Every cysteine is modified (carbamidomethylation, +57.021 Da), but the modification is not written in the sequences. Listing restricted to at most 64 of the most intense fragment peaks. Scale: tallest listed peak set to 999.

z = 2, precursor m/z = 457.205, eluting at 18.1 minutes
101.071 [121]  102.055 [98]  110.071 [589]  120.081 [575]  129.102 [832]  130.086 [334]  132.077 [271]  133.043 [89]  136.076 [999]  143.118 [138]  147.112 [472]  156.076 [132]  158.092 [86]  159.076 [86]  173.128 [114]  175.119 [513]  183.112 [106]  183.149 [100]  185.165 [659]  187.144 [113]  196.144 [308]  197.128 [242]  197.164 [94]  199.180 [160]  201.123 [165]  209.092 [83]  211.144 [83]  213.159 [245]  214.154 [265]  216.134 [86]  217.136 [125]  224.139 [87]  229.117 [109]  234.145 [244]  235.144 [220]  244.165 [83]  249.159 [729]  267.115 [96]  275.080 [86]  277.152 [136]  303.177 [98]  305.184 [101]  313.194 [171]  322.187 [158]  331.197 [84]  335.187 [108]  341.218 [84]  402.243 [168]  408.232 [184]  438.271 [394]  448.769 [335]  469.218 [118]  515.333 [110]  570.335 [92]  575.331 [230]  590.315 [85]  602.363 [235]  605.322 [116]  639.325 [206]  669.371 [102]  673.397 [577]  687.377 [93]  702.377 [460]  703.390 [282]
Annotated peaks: y1 = 175.119, y2 = 322.187, y3 = 469.218, y5 = 639.325, b2 = 275.080, y1-NH3 = 158.092, y5-CH4SO = 575.331, imm F = 120.081, imm C(cam) = 133.043
Putative peptide: NCGLM(+15.99)FR [90%]
Molecular formula: C37H60N12O11S2 | Calculated mass: 912.3946 Da | Matched intensity: 14%

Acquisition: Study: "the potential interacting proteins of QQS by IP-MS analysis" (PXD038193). The sample analysed here came from Arabidopsis thaliana. The study looks for proteins that interact with QQS in Arabidopsis anthers at flower stages 12-15. Anthers from plants overexpressing tagged QQS (35S:QQS-Flag or 35S:QQS-GFP) and from wild type were immunoprecipitated with anti-FLAG or anti-GFP and analysed by MS. Wild type serves as the background control for each tag. Sample details: material: anthers; time: flower stage 12-15; genotype: wild type; extract: anti-FLAG immunoprecipitation. The peptides result from digestion with trypsin. The spectra come from LTQ, and fragmentation was by HCD.